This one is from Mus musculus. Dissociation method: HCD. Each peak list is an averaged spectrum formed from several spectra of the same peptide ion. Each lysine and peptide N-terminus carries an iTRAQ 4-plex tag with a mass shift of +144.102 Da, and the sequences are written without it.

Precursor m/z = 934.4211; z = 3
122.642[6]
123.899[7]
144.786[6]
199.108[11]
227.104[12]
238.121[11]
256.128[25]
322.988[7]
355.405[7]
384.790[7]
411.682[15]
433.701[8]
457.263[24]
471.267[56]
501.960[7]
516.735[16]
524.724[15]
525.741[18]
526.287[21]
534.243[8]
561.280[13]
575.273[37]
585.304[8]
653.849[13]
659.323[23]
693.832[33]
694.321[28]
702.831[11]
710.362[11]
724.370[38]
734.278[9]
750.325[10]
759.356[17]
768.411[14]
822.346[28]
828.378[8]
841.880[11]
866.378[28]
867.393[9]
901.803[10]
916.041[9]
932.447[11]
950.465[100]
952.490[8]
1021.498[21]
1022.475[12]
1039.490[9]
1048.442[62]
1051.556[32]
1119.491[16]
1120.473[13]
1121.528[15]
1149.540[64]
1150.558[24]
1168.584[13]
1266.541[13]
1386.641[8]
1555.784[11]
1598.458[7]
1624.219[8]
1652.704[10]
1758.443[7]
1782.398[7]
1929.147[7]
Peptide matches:
- SRS(ph)PVDSPVPASMFAPEPSS(ph)PGAAR (70%)
- S(ph)RSPVDSPVPASMFAPEPSS(ph)PGAAR (15%)
- SRS(ph)PVDSPVPASMFAPEPS(ph)SPGAAR (5%)
These differ only in where the modification sits.
Protein match: GTP-binding protein 1 (Gtpbp1, O08582)
Residues: 6-30
Assigned peaks for the leading candidate:
122.642[6] <n/a>
123.899[7] <n/a>
144.786[6] <n/a>
199.108[11] <int. PE-CO>
227.104[12] <int. PE>
238.121[11] <int. PAS-H2O>
256.128[25] <int. PAS>
322.988[7] <n/a>
355.405[7] <n/a>
384.790[7] <n/a>
411.682[15] <y8 2+>
433.701[8] <b6 2+>
457.263[24] <b3-H3PO4>
471.267[56] <y5>
501.960[7] <n/a>
516.735[16] <b8-H2O 2+>
524.724[15] <y10 2+>
525.741[18] <b8 2+>
526.287[21] <b9-H3PO4 2+>
534.243[8] <int. PASMF>
561.280[13] <n/a>
575.273[37] <b9 2+>
585.304[8] <n/a>
653.849[13] <b12-H3PO4 2+>
659.323[23] <b11 2+>
693.832[33] <b12-H2O 2+>
694.321[28] <b12-NH3 2+>
702.831[11] <b12 2+>
710.362[11] <n/a>
724.370[38] <y8-H3PO4>
734.278[9] <n/a>
750.325[10] <n/a>
759.356[17] <b13-H2O 2+>
768.411[14] <b6-H3PO4>
822.346[28] <y8>
828.378[8] <n/a>
841.880[11] <b14 2+>
866.378[28] <b6>
867.393[9] <y17-H2O 2+>
901.803[10] <n/a>
916.041[9] <n/a>
932.447[11] <n/a>
950.465[100] <y10-H3PO4>
952.490[8] <b8-H3PO4>
1021.498[21] <y11-H3PO4>
1022.475[12] <n/a>
1039.490[9] <n/a>
1048.442[62] <y10>
1051.556[32] <b9-H3PO4>
1119.491[16] <y11>
1120.473[13] <n/a>
1121.528[15] <a9>
1149.540[64] <b9>
1150.558[24] <b9 isotope>
1168.584[13] <y12-H3PO4>
1266.541[13] <y12>
1386.641[8] <b12-H2O>
1555.784[11] <n/a>
1598.458[7] <n/a>
1624.219[8] <n/a>
1652.704[10] <y16>
1758.443[7] <n/a>
1782.398[7] <n/a>
1929.147[7] <n/a>